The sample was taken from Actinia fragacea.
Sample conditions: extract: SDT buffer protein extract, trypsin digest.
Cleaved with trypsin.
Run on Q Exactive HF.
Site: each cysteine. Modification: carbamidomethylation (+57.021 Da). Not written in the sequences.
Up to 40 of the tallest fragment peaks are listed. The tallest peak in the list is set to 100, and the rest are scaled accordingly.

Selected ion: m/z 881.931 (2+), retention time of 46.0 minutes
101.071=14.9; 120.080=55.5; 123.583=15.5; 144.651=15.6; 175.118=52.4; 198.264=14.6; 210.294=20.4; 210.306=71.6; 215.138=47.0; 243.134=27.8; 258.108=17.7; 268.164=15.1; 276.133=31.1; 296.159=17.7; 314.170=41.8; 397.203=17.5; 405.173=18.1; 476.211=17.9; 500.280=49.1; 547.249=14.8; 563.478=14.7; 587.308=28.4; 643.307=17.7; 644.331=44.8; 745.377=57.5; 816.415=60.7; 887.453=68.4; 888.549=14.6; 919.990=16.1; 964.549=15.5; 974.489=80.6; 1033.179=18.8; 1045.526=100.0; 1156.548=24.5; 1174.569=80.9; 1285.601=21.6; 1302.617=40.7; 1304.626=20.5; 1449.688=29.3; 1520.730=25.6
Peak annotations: 175.118 y1 +R | 500.280 y4 +PID | 587.308 y5 +S | 644.331 y6 +G | 745.377 y7 +T | 816.415 y8 +A | 887.453 y9 +A | 974.489 y10 +S | 1045.526 y11 +A | 1174.569 y12 +E | 1302.617 y13 +Q | 1449.688 y14 +F | 1520.730 y15 +A | 243.134 b2 +EI | 314.170 b3 +A | 1156.548 y12-H2O | 1285.601 y13-NH3 | 643.307 y13-NH3 2+ | 296.159 b3-H2O | 215.138 a2 | 258.108 internal-QE | 276.133 internal-FQ | 405.173 internal-FQE | 476.211 internal-AFQE | 101.071 imm(Q) | 120.080 imm(F)
Sequence: EIAFQEASAATGSPIDR
How sure: 99%
Close rivals: none
Modified residues: none | Theoretical neutral mass: 1761.8533 Da | Explained intensity: 79% | Bond coverage: 13 of 16 | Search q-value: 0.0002 | Neutral mass: 1761.847 Da